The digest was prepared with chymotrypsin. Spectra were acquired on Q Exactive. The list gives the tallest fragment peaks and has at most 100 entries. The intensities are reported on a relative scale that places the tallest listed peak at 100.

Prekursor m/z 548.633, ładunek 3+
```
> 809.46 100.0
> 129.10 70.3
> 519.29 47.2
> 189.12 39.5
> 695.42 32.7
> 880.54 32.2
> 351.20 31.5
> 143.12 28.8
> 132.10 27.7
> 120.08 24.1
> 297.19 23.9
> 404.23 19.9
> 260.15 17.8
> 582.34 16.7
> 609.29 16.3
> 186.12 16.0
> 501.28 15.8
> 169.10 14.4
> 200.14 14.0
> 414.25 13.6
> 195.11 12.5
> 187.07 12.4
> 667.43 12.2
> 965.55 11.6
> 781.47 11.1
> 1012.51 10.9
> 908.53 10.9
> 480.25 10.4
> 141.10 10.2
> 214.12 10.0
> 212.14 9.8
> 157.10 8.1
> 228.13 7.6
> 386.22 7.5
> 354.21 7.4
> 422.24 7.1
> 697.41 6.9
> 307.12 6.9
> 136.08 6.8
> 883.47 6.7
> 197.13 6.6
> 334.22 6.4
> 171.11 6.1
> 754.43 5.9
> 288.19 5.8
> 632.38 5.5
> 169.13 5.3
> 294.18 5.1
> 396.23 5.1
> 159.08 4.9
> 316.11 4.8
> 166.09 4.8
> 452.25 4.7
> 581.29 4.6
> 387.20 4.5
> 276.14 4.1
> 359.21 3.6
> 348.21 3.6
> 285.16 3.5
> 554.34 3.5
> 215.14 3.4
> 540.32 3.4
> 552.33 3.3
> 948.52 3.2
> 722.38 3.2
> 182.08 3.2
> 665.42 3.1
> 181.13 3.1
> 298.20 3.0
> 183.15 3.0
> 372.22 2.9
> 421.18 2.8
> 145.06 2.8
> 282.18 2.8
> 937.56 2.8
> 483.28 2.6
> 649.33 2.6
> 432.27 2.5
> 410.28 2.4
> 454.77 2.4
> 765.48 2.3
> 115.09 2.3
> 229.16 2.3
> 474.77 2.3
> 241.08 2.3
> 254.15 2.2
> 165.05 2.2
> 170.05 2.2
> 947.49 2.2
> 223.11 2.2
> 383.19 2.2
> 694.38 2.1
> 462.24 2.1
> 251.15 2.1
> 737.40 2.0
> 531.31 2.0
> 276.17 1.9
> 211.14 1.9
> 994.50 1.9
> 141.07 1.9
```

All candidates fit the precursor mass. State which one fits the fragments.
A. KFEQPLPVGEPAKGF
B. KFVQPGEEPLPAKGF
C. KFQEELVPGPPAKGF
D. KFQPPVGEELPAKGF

D
Count the b and y ions that match: 7 for A, 9 for B, 8 for C and 16 for D.

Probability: 0.99
Assignments: y5 519.29, y3 351.20, imm F 120.08, internal PAK 297.19, b3 404.23, y5^2+ 260.15, internal PPVGEE 609.29, b4 501.28, b9 1012.51, internal PPVGE 480.25, b3-H2O 386.22, internal PAKG 354.21, y4 422.24, b6 697.41, b8 883.47, b7 754.43, y6 632.38, internal PPV 294.18, internal GEE 316.11, y1 166.09, b3-NH3 387.20, internal LPA 282.18, b4-H2O 483.28, internal LPAK 410.28, internal PVG 254.15, y9 947.49, y2 223.11, internal PVGE 383.19, b4^2+ 251.15, b7-NH3 737.40, b2 276.17, b9-H2O 994.50
Probably mixed in: SGIRPAINVGL/2 at m/z 548.83, with y1 132.10, b2 145.06, y2 189.12, y3 288.19, b4 414.25, b6 582.34, b7 695.42, b8 809.46, b9 908.53, b10 965.55